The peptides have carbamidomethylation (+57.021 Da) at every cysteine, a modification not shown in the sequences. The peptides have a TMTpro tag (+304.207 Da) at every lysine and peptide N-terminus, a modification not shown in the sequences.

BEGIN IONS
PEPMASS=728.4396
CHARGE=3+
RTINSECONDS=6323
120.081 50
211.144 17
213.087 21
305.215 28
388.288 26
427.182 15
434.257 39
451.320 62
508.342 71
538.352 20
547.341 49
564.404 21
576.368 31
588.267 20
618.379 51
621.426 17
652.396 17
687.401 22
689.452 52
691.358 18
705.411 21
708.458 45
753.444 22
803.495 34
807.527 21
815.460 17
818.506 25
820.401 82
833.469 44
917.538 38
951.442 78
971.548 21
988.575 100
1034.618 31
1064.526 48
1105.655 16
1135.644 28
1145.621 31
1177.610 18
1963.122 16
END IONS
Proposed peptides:
1. ASLINNAFQLVSIGK (confidence 99%)
Chemical formula: C87[13C]14H169N21[15N]4O27; Precursor mass error: -0.1 ppm; Bond coverage: 11 of 14; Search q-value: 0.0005; Protein: Endoplasmic reticulum aminopeptidase 1 (Erap1, Q9JJ22); Position in protein: 626-640; Order not fixed by the main ion series: A1-L3, Q9-L10
Matched peaks: 451.320 y1 +K | 508.342 y2 +G | 621.426 y3 +I | 708.458 y4 +S | 807.527 y5 +V | 576.368 b3 +ASL | 689.452 b4 +I | 803.495 b5 +N | 917.538 b6 +N | 988.575 b7 +A | 1135.644 b8 +F | 971.548 b7-NH3 | 120.081 imm. F | 305.215 tag ion

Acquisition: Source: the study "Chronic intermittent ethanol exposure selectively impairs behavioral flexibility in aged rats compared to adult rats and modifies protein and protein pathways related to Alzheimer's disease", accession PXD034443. Taxon: Rattus norvegicus. Recorded for this sample: material: hippocampus; time: young adult (8 weeks old at start); tmt mix: ethanol gavage and water gavage rats; fraction: 4. Proteolytic enzyme: trypsin. Mass spectrometer: Q Exactive HF.